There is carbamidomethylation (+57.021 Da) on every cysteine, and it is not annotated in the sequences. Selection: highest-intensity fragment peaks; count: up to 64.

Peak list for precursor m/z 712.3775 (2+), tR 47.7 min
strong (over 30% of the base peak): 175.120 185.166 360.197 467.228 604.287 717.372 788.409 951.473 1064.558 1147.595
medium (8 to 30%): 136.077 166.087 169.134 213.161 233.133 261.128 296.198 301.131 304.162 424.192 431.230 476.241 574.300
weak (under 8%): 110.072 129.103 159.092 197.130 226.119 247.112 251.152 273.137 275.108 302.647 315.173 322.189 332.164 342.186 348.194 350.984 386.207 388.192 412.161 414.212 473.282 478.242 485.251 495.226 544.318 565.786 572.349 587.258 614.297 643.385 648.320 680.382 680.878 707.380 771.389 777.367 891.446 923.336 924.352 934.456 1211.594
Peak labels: 110.072 immonium H, 136.077 immonium Y, 175.120 y1, 185.166 a2, 213.161 b2, 233.133 int(M[Oxidation]L-CO), 247.112 int(VM[Oxidation]), 251.152 int(LH), 261.128 int(M[Oxidation]L), 273.137 int(HY-CO), 296.198 b3-CH4SO, 301.131 int(HY), 304.162 y2, 322.189 int(ALH), 342.186 b3-H2O, 348.194 int(LYA), 360.197 b3, 424.192 int(M[Oxidation]LY), 467.228 y3, 473.282 b4, 476.241 y7 2+, 485.251 int(YALH), 495.226 int(M[Oxidation]LYA), 572.349 b5-CH4SO, 587.258 y4-NH3, 604.287 y4, 643.385 b6-CH4SO, 680.382 parent-CH4SO 2+, 680.878 parent-CH4SO 2+ 13C, 707.380 b6, 717.372 y5, 771.389 y6-NH3, 788.409 y6, 934.456 y7-NH3, 951.473 y7, 1064.558 y8, 1147.595 y9-CH4SO, 1211.594 y9
Proposed peptide: LVM[Oxidation]LYALHYER
How sure: 0.99
Mass error: +5.3 ppm
Explained intensity: 86%
Bonds covered: 9 of 10
Source protein: Vacuolar protein sorting-associated protein 45 (VPS45, Q9NRW7)
Taxon: Homo sapiens
Neutral mass: 1422.740 Da
Stretches of unproven order: L1-V2

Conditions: The material is from Homo sapiens. The enzyme used for digestion was trypsin. Fragmentation method: HCD.